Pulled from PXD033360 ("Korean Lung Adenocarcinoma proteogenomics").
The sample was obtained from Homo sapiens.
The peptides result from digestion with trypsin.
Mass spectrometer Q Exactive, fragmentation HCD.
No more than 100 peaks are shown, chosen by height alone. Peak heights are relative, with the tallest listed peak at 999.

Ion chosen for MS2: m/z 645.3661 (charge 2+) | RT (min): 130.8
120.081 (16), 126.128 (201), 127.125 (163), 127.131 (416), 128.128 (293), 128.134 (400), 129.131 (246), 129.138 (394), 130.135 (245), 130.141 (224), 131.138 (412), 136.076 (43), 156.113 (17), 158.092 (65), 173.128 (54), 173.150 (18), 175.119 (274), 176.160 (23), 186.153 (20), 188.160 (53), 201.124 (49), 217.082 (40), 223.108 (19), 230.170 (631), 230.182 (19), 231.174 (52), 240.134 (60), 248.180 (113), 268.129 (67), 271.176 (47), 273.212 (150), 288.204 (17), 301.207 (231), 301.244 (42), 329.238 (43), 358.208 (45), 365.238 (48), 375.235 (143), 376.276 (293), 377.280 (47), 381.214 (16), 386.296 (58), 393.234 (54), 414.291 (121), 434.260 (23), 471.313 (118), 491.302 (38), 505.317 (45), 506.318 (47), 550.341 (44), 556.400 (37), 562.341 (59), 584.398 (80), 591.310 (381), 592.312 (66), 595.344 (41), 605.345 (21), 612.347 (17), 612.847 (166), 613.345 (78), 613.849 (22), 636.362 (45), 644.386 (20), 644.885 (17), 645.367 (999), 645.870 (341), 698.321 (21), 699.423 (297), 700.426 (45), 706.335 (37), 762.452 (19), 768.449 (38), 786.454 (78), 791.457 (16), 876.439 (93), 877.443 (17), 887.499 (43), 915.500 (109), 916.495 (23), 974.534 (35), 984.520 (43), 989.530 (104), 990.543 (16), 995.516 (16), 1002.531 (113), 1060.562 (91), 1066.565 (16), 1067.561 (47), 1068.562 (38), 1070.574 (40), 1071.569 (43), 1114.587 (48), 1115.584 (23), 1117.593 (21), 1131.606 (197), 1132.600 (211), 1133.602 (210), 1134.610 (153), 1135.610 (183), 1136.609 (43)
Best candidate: [TMT6plex]-ALGLDSESIR
Confidence in the match: confident, 99%
Elemental formula: C52[13C]4H97N14[15N]O19
Calculated mass: 1288.7190 Da
Error: -1.0 ppm
Backbone bonds with an ion: 9 of 9
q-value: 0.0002
Protein: Zinc finger CCCH domain-containing protein 7B (ZC3H7B, Q9UGR2)
Location: 108-117
Residues whose order the peaks leave open: none
Fragment annotation: 126.13: tag reporter, 127.13: tag reporter, 127.13: tag reporter, 128.13: tag reporter, 128.13: tag reporter, 129.13: tag reporter, 129.14: tag reporter, 130.14: tag reporter, 130.14: tag reporter, 131.14: tag reporter, 158.09: y1-NH3, 173.13: int. SI-CO, 175.12: y1, 201.12: int. SI, 217.08: int. SE, 230.17: intact tag, 231.17: intact tag M+1, 271.18: y2-NH3, 273.21: a1, 288.20: y2, 301.21: b1, 358.21: y3-NH3, 375.24: y3, 386.30: a2, 414.29: b2, 471.31: b3, 556.40: a4, 584.40: b4, 591.31: y5, 592.31: y5 M+1, 636.36: p-H2O++, 645.37: p++, 645.87: p++ M+1, 699.42: b5, 700.43: b5 M+1, 706.34: y6, 768.45: b6-H2O, 786.45: b6, 876.44: y8, 877.44: y8 M+1, 887.50: a7, 915.50: b7, 916.50: b7 M+1, 974.53: a8, 984.52: b8-H2O, 989.53: y9, 990.54: y9 M+1, 1002.53: b8